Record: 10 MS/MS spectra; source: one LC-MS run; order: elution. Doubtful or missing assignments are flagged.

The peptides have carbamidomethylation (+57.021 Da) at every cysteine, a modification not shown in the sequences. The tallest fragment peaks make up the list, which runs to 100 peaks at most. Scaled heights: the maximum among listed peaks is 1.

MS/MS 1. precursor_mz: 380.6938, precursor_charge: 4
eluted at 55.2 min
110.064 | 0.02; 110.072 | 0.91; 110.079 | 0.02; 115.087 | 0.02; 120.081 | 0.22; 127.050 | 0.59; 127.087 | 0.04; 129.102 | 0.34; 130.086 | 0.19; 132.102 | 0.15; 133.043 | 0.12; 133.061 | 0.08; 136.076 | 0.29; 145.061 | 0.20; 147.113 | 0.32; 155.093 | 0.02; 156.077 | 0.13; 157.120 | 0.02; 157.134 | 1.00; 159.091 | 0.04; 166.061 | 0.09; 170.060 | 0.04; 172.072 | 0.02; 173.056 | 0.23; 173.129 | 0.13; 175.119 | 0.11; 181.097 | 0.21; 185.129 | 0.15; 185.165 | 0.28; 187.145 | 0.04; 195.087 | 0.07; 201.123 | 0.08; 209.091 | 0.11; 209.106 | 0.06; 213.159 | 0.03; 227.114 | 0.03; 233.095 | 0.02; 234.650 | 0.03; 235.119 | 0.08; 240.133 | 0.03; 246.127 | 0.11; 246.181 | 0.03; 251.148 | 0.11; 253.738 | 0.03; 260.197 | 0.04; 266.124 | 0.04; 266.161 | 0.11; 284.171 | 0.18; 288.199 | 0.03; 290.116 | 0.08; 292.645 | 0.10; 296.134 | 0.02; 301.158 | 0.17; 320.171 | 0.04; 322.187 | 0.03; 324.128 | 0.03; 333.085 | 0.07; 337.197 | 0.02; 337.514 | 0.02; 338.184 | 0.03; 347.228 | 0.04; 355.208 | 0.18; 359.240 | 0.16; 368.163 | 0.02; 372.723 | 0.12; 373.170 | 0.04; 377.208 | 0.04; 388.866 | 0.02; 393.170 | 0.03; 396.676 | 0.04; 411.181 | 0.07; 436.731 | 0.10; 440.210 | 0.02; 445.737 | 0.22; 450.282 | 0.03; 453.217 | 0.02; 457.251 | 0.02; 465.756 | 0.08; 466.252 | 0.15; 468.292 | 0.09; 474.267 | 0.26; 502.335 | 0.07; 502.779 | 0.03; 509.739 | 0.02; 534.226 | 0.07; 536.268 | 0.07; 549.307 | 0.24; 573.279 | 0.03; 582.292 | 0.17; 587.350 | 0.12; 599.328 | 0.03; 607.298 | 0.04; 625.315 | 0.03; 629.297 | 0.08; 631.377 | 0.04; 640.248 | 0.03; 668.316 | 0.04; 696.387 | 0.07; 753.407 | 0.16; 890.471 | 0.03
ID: unassigned

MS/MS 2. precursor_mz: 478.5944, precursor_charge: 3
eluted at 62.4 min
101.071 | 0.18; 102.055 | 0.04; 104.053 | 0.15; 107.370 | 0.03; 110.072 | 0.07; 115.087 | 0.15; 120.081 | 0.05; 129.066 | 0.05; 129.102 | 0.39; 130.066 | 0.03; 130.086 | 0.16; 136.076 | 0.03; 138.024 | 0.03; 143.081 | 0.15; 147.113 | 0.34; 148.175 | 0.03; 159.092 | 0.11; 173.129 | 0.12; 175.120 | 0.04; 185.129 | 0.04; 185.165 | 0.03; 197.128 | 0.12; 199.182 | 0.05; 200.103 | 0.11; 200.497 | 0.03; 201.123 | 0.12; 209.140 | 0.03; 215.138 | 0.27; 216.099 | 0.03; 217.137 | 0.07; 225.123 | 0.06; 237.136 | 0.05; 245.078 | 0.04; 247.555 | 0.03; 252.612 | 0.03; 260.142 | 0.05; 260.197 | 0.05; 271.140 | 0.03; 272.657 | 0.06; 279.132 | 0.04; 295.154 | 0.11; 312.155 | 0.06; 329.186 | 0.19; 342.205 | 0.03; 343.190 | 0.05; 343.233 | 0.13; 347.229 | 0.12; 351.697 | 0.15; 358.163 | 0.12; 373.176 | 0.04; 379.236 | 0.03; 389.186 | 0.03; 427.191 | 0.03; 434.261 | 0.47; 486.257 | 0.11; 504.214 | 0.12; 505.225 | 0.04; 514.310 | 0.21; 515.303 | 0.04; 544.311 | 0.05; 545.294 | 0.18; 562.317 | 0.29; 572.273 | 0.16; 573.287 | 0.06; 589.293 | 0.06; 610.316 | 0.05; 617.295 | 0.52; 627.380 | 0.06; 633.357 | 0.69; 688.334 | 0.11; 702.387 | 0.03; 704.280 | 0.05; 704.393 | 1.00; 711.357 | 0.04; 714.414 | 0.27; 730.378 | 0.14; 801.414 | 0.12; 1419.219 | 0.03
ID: unidentified

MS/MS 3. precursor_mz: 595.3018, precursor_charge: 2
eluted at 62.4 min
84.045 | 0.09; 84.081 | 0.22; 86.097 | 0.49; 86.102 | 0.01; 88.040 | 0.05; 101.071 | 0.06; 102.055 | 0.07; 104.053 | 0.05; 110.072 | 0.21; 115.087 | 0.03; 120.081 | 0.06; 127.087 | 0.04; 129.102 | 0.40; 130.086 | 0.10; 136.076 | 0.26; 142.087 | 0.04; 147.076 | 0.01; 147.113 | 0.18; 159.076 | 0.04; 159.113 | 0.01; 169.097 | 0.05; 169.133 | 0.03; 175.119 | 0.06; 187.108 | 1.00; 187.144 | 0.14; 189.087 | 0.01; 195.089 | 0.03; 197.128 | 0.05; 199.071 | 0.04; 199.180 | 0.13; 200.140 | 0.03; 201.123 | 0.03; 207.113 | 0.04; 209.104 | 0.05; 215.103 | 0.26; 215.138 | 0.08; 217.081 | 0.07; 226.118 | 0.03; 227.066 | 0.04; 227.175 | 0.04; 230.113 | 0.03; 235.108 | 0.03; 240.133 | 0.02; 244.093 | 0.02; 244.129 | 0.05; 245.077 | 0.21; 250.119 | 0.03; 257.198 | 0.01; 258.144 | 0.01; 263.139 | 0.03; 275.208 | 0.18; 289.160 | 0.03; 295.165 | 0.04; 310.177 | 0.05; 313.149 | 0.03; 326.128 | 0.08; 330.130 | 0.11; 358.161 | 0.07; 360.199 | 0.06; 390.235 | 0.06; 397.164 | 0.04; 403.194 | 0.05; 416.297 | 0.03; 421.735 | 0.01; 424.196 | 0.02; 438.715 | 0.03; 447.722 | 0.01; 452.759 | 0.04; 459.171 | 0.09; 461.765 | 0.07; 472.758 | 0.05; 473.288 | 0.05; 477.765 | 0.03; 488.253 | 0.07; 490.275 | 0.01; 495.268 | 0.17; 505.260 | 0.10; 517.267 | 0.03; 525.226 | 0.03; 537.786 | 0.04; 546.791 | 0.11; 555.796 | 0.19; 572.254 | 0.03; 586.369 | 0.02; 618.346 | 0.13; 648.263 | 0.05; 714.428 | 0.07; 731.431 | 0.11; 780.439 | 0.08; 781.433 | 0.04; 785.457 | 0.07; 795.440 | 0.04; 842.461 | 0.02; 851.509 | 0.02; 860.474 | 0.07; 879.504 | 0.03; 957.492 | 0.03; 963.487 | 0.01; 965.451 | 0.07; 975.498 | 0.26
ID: no confident match

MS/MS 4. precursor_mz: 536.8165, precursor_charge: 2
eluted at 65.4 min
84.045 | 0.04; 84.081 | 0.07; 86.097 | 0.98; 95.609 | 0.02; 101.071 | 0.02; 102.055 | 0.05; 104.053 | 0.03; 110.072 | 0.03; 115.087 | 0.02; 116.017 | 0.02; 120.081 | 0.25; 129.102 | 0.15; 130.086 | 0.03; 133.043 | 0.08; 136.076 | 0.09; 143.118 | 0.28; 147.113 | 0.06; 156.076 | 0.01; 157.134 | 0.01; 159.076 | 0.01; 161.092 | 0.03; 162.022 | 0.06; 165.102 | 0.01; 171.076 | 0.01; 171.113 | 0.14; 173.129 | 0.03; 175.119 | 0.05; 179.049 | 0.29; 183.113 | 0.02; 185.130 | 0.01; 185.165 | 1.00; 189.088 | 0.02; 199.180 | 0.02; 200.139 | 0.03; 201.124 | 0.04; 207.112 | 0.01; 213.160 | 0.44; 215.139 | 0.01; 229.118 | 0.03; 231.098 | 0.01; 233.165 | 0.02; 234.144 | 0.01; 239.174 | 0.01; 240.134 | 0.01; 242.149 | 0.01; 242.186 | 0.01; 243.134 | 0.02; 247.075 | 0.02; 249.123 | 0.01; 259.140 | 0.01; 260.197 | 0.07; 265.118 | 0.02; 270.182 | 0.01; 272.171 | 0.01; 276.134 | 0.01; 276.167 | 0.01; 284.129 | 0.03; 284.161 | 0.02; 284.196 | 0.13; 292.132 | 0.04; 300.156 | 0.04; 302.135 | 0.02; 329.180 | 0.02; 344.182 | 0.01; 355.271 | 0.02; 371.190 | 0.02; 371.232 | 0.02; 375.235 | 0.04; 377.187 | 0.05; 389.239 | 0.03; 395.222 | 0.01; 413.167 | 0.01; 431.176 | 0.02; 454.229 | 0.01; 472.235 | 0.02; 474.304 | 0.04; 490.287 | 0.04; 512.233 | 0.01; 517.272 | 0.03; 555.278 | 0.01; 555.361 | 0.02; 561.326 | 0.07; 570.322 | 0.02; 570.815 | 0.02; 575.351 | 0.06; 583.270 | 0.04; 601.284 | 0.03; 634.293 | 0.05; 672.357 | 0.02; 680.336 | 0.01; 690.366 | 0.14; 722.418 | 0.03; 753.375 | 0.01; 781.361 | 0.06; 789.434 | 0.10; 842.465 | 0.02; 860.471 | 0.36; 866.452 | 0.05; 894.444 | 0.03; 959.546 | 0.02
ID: IVAVRWNSK, about even
Marked peaks: 84.081 (immonium K-NH3); 86.097 (immonium L/I); 129.102 (y1-H2O); 130.086 (y1-NH3); 143.118 (internal-VA-CO); 147.113 (y1); 171.113 (internal-VA); 185.165 (a2); 213.160 (b2); 234.144 (y2); 270.182 (internal-VAV); 284.196 (b3); 395.222 (y6++); 672.357 (y5-H2O); 690.366 (y5); 789.434 (y6); 842.465 (y7-H2O); 860.471 (y7); 959.546 (y8)

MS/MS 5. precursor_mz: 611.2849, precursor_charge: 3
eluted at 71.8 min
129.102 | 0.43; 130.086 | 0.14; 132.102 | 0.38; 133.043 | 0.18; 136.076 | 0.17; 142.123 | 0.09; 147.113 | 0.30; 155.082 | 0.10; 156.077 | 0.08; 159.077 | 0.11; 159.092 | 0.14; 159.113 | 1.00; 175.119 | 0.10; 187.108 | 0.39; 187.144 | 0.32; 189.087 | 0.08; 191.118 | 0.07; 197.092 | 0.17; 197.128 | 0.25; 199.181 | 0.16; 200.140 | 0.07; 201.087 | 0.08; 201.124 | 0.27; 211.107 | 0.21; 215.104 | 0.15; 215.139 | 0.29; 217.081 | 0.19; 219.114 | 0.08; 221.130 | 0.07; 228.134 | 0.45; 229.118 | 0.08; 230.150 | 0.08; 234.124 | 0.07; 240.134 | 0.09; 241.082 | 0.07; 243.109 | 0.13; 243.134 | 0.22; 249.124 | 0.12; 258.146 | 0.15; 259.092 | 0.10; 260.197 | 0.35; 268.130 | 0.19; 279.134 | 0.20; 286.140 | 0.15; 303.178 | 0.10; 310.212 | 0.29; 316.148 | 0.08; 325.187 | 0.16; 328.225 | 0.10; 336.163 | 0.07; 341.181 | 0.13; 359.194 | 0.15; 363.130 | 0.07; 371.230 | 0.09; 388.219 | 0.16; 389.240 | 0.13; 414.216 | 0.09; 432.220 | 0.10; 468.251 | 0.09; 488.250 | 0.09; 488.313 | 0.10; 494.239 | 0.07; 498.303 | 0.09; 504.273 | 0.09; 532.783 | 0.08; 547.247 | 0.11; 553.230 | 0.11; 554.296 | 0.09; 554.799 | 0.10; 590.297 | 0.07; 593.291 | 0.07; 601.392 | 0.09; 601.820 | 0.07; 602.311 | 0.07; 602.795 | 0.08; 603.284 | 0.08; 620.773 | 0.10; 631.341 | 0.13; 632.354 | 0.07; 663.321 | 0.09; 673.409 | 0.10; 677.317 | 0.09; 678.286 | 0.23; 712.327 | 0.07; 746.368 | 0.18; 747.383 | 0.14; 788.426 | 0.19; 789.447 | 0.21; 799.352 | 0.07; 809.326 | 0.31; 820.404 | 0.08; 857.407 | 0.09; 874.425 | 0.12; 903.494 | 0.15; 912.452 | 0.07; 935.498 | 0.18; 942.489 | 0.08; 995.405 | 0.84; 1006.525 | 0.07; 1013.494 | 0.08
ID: unassigned

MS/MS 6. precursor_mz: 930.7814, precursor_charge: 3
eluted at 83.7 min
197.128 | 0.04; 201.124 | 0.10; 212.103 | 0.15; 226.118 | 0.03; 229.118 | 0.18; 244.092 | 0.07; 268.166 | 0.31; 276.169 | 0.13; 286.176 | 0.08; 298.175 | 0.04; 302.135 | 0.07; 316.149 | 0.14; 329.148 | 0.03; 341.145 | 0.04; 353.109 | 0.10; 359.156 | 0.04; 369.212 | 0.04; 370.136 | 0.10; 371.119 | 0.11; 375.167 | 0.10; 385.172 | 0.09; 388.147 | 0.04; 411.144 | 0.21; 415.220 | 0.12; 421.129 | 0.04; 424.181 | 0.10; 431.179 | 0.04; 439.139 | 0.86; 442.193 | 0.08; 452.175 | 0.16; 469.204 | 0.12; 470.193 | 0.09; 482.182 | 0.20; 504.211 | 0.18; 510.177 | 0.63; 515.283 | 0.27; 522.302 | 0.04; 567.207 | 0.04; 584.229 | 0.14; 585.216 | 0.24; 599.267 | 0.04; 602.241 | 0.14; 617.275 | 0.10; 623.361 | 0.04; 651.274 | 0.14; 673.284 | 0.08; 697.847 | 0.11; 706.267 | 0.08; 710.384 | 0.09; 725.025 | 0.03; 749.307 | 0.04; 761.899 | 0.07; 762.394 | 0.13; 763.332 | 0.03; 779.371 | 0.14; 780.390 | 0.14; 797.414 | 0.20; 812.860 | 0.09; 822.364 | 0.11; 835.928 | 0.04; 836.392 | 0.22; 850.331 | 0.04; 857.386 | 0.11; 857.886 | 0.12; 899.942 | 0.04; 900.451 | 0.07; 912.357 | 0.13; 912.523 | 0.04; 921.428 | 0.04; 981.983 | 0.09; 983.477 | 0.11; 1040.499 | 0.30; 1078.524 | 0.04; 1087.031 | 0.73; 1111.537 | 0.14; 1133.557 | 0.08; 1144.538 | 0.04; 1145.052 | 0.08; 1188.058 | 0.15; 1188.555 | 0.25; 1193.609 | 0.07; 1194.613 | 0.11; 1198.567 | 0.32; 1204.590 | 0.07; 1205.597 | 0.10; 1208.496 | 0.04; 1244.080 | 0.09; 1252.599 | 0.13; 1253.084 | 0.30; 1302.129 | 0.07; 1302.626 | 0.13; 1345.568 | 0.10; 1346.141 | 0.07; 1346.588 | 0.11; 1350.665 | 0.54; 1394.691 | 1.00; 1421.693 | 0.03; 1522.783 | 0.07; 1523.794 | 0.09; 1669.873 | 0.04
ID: unassigned

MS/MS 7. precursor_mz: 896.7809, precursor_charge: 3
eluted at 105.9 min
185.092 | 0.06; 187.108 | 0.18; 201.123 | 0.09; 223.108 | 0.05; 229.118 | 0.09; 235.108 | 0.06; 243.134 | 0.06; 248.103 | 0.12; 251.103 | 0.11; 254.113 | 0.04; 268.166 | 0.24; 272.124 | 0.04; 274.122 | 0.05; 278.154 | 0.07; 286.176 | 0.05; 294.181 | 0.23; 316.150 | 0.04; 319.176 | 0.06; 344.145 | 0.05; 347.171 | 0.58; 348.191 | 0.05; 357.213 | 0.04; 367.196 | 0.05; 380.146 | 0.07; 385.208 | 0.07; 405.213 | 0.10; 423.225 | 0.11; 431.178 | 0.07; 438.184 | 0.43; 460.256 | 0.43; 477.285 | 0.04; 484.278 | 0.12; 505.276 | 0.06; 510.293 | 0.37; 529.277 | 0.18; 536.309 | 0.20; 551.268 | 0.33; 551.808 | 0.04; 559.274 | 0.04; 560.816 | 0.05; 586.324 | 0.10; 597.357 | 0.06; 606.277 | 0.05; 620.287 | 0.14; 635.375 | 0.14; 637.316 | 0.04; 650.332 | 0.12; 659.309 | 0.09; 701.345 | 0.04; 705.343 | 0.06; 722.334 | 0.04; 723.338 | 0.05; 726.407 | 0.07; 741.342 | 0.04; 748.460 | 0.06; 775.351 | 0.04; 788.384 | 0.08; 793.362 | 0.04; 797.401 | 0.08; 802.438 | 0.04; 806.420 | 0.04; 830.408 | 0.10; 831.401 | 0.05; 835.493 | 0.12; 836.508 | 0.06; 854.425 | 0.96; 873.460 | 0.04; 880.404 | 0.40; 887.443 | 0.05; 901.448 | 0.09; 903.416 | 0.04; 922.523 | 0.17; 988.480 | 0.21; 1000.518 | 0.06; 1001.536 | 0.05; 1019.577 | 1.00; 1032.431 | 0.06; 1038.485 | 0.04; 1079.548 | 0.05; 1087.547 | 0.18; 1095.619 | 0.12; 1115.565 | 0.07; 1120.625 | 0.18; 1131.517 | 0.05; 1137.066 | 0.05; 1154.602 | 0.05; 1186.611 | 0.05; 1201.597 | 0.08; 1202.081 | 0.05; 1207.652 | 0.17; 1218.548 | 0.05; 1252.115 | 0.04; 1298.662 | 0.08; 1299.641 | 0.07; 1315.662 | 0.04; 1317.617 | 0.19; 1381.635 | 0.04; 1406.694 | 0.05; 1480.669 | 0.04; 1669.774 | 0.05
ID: unidentified

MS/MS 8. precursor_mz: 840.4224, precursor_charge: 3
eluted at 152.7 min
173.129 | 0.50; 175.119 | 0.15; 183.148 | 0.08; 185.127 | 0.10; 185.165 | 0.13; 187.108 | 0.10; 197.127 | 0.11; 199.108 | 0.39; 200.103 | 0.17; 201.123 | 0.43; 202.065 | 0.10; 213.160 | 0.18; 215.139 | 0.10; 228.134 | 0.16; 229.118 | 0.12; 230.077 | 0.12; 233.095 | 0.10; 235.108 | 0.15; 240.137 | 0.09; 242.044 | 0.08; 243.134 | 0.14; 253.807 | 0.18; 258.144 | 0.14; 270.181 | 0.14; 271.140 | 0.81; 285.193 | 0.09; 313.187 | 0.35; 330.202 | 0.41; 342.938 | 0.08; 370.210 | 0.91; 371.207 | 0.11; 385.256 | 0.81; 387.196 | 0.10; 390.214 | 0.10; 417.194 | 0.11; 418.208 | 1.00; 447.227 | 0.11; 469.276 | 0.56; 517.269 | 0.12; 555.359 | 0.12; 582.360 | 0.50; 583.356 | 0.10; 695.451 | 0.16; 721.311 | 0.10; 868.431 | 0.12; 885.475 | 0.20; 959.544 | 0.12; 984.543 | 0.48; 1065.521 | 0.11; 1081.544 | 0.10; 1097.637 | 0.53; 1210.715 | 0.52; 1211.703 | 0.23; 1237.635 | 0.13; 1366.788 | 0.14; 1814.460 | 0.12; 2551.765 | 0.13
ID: unknown

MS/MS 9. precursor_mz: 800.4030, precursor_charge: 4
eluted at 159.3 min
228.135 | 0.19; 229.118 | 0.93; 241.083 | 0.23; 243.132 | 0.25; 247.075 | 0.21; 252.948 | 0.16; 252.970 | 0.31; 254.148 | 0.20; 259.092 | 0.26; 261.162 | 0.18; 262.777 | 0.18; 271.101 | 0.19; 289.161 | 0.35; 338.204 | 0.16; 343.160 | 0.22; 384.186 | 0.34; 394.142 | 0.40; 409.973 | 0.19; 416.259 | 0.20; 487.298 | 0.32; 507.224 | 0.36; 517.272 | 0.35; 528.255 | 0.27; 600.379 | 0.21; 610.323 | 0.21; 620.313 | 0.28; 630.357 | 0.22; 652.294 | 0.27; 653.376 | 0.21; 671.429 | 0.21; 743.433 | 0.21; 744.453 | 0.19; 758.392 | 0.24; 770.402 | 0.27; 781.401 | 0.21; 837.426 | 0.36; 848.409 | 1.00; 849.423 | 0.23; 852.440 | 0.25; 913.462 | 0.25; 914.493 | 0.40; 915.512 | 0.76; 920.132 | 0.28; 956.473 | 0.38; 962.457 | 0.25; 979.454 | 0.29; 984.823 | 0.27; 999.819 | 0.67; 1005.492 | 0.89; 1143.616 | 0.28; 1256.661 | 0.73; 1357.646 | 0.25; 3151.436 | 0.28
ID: no confident match

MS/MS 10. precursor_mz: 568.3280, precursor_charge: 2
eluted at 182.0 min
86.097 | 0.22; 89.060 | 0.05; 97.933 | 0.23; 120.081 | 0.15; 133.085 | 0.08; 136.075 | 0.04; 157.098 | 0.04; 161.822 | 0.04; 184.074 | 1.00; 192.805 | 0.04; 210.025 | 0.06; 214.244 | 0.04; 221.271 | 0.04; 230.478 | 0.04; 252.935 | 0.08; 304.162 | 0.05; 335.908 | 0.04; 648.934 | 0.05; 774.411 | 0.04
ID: not identified

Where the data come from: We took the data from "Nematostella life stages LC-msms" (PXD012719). The sample material stems from Nematostella vectensis. Digestion enzyme: trypsin. Spectra from Q Exactive, fragmentation method HCD.